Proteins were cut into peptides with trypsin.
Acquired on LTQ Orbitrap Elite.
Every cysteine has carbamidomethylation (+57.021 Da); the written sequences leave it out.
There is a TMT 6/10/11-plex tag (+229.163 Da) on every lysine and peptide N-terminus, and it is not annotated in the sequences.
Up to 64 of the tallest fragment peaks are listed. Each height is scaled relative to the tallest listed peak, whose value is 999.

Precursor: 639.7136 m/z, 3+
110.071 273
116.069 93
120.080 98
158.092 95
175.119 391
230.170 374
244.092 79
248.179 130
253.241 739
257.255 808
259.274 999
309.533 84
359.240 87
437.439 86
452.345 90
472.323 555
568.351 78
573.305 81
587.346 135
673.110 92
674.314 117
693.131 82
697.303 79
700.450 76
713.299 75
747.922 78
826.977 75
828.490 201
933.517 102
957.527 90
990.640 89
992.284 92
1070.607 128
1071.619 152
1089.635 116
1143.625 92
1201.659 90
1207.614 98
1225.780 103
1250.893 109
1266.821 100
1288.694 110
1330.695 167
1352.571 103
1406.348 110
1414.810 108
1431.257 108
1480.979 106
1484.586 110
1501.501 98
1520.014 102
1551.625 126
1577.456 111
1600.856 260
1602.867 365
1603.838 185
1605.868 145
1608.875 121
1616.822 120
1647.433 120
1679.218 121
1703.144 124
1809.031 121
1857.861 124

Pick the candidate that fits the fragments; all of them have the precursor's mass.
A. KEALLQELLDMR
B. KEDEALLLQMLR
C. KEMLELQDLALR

Candidate C: KEMLELQDLALR.

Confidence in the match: confident, 99%
Matched peaks:
  472.323 y4
  175.119 y1
  230.170 cleaved tag
  828.490 y7
  1330.695 y11
  1071.619 b5-H2O
  587.346 y5
  1070.607 y9
  1089.635 b5
  158.092 y1-NH3
  957.527 y8
  1201.659 y10
  359.240 y3